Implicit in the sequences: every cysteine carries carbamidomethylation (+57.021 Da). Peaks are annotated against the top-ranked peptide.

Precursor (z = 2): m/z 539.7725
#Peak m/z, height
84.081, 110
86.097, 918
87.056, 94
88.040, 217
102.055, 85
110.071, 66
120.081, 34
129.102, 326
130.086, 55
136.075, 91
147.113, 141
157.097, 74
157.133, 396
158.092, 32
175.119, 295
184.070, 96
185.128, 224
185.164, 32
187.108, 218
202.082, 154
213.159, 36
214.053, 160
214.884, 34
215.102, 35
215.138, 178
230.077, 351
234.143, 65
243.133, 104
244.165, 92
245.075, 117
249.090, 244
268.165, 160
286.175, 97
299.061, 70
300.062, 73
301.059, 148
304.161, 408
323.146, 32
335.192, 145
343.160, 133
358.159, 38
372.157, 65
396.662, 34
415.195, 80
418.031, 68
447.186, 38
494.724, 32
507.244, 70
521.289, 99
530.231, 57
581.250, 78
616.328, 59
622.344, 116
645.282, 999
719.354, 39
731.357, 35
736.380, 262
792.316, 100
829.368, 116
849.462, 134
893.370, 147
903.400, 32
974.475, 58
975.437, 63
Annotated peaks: 645.28 is b6, 86.10 is Imm-L/I, 230.08 is b2, 129.10 is y1-H2O, 736.38 is y7, 187.11 is internal SV, 88.04 is Imm-D, 202.08 is a2, 335.19 is y3, 147.11 is y1, 849.46 is y8, 343.16 is b3, 622.34 is y6, 84.08 is Imm-K-NH3, 521.29 is y5, 87.06 is a1, 234.14 is y2, 130.09 is y1-NH3, 719.35 is y7-NH3
Ranked matches:
- NDLNTSVTSK: confident
Modifications: none; Calculated monoisotopic mass: 1077.5302 Da; Matched intensity: 50%; Bonds covered: 8 of 9; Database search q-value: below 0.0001; Taxon: Nasonia vitripennis; Neutral mass: 1077.530 Da; Residues whose order the peaks leave open: N1-D2

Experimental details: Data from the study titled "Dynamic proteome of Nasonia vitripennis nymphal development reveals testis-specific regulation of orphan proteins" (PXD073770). Species: Nasonia vitripennis. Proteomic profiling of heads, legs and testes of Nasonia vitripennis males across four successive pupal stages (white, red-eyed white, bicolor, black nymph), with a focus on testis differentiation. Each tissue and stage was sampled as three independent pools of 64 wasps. The digest was prepared with trypsin. The mass spectrometer was Q Exactive HF.